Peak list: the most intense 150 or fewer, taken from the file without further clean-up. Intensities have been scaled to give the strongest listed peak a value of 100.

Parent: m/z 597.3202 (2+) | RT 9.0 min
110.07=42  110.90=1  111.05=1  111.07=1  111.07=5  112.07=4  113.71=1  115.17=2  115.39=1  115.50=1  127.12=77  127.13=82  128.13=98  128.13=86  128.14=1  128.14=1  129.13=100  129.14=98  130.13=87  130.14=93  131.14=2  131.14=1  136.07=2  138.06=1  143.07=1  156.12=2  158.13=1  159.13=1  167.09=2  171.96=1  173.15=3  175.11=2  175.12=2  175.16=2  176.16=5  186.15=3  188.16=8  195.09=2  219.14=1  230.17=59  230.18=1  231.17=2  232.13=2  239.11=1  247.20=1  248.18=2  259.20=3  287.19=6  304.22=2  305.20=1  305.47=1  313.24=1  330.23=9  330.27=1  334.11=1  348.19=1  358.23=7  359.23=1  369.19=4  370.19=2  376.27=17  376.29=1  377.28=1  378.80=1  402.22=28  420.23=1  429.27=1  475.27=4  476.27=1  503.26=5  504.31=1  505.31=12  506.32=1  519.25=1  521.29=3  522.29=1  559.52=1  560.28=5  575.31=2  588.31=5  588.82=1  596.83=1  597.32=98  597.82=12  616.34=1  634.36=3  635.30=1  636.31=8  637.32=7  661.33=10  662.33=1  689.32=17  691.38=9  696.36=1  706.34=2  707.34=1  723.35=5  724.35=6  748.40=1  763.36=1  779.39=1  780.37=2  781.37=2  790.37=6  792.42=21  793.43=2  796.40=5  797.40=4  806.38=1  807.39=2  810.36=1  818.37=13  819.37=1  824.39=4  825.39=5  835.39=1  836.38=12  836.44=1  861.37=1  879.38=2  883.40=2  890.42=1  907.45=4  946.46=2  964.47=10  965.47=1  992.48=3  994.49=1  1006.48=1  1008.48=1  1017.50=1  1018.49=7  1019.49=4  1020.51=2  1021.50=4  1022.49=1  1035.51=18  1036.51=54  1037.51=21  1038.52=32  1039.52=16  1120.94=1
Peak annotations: 127.12: tag reporter, 127.13: tag reporter, 128.13: tag reporter, 128.13: tag reporter, 128.14: tag reporter, 128.14: tag reporter, 129.13: tag reporter, 129.14: tag reporter, 130.13: tag reporter, 130.14: tag reporter, 131.14: tag reporter, 131.14: tag reporter, 230.17: cleaved tag, 231.17: cleaved tag isotope, 259.20: a1, 287.19: b1, 376.27: y1, 377.28: y1 isotope, 402.22: b2, 475.27: a3, 476.27: a3 isotope, 503.26: b3, 505.31: y2, 506.32: y2 isotope, 560.28: b4, 588.31: p-H2O++, 588.82: p-H2O++ isotope, 597.32: p++, 597.82: p++ isotope, 616.34: y3-H2O, 634.36: y3, 661.33: a5, 662.33: a5 isotope, 689.32: b5, 691.38: y4, 790.37: a6, 792.42: y5, 793.43: y5 isotope, 818.37: b6, 819.37: b6 isotope, 890.42: y6-NH3, 907.45: y6
Likeliest peptide: (tmt)-GDTGEEK(tmt), probability 99%
Mods: a TMT 6/10/11-plex tag on the N-terminus and a TMT 6/10/11-plex tag on K7
Monoisotopic mass: 1192.6341 Da
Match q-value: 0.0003
Residues whose order the peaks leave open: none

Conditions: Proteolytic enzyme: trypsin. Note that fragmentation was by HCD.